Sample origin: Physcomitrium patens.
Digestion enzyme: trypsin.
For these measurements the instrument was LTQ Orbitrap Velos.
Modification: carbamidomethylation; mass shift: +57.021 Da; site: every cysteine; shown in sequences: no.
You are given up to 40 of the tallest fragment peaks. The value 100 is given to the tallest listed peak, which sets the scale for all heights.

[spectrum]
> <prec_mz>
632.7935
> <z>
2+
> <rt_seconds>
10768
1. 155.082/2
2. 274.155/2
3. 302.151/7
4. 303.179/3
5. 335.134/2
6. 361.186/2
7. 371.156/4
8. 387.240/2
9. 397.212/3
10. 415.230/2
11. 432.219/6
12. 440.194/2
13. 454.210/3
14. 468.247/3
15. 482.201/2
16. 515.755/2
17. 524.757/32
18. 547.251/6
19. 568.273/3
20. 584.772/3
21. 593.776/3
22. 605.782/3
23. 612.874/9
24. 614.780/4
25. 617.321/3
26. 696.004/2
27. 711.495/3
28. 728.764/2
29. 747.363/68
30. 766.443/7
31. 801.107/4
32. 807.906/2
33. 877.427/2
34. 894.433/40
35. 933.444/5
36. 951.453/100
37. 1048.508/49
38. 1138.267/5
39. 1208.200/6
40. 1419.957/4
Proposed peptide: (+42.01)-SSPGFLSDEQR
Probability: 99%
Mods: acetylation on the N-terminus
Precursor error: -0.6 ppm
Explained intensity: 80%
Bonds covered: 8 of 10
Source protein: MI domain-containing protein (LOC112278360, A0A2K1IAX4)
Position in protein: 2-12
Measured neutral mass: 1263.572 Da
Marked peaks: 155.082 is int PG, 302.151 is int PGF, 303.179 is y(2), 371.156 is b(4), 432.219 is y(3), 515.755 is y(9)-18^2, 524.757 is y(9)^2, 547.251 is y(4), 568.273 is y(10)^2, 747.363 is y(6), 894.433 is y(7), 933.444 is y(8)-18, 951.453 is y(8), 1048.508 is y(9)